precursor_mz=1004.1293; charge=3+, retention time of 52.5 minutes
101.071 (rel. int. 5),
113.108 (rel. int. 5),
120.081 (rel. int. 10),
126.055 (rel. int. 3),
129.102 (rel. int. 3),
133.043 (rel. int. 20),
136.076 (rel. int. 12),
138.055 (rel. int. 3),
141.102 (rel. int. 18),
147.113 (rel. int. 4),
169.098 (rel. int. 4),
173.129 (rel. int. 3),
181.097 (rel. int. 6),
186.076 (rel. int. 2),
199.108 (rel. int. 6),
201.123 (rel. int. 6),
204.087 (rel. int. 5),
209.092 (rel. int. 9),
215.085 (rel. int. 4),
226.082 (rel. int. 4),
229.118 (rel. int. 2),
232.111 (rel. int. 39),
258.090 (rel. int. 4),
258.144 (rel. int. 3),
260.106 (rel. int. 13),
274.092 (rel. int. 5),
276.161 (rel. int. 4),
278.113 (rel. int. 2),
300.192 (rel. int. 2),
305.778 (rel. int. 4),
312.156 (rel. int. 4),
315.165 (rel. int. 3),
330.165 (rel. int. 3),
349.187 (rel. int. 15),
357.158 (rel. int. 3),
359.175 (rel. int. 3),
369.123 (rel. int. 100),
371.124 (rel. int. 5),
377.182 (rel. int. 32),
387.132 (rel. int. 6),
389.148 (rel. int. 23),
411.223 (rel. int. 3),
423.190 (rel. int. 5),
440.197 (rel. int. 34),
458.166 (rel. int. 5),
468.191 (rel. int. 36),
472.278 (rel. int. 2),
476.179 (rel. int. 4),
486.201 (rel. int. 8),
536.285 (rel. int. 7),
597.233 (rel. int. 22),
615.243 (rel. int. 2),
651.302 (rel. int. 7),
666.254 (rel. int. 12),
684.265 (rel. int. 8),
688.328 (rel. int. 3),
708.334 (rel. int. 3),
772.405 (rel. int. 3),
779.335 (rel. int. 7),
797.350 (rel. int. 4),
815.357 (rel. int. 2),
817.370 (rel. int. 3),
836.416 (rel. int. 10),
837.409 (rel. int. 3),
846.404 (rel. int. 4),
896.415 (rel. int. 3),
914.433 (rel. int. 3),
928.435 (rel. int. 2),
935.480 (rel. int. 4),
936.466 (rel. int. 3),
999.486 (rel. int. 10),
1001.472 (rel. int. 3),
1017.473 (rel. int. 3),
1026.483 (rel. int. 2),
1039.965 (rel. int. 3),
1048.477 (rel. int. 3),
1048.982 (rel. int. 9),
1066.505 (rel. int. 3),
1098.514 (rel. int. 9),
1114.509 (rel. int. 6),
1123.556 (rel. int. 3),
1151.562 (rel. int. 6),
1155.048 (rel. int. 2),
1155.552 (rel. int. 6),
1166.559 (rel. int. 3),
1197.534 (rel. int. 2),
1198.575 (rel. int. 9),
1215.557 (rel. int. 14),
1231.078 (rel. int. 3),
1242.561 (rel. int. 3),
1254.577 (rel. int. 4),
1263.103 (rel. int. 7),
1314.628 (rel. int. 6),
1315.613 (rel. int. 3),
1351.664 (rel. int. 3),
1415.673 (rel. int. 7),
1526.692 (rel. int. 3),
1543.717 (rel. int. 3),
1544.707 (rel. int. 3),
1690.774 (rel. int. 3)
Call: EPC[+57.0215]VESLVS[+27.9949]QYFQTVTDYGKDLM[+15.9949]EK [strong, 85%]
PTMs: carbamidomethylation on C3, formylation on S9 and oxidation on M23; Error: +1.2 ppm; Intensity explained: 75%; Bonds covered: 18 of 24; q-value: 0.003; From protein: Apolipoprotein A-II (APOA2, P02652); Position in protein: 27-51; Order not shown by the fragments: E1-C3, S9-Y11, G19-K20, M23-E24
Annotation:
101.071: Q immonium
120.081: F immonium
129.102: y1-18
133.043: C(cam) immonium
136.076: Y immonium
147.113: y1
173.129: internal-SL-28
199.108: a2
201.123: internal-SL
209.092: b2-18
229.118: internal-VE
232.111: internal-C[+57.0215]V-28
258.090: internal-PC[+57.0215]
258.144: y2-18
260.106: internal-C[+57.0215]V
300.192: internal-SLV
312.156: internal-ESL-18
330.165: internal-ESL
349.187: internal-YGK
357.158: internal-PC[+57.0215]V
369.123: b3-18
377.182: internal-FQT
387.132: b3
389.148: internal-C[+57.0215]VE
423.190: y3
468.191: b4-18
472.278: y4-64
476.179: internal-C[+57.0215]VES
486.201: b4
536.285: y4
597.233: b5-18
615.243: b5
651.302: y5
684.265: b6-18
708.334: y12^2+
797.350: b7-18
815.357: b7
836.416: y7
896.415: b8-18
914.433: b8
935.480: y8-64
999.486: y8
1039.965: y17-18^2+
1048.982: y17^2+
1098.514: y18^2+
1114.509: y9
1151.562: y10-64
1155.048: y19^2+
1155.552: y19^2+ 13C
1197.534: y10-18
1198.575: y20^2+
1215.557: y10
1254.577: y21-17^2+
1263.103: y21^2+
1314.628: y11
1415.673: y12
1526.692: y13-17
1543.717: y13
1544.707: y13 13C
1690.774: y14

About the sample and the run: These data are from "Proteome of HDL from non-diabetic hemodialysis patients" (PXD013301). The sample was obtained from Homo sapiens. Recorded for this sample: material: HDL from plasma; clinical group: hemodialysis, non-diabetic. Enzyme used for proteolysis: trypsin. These spectra were measured on Q Exactive.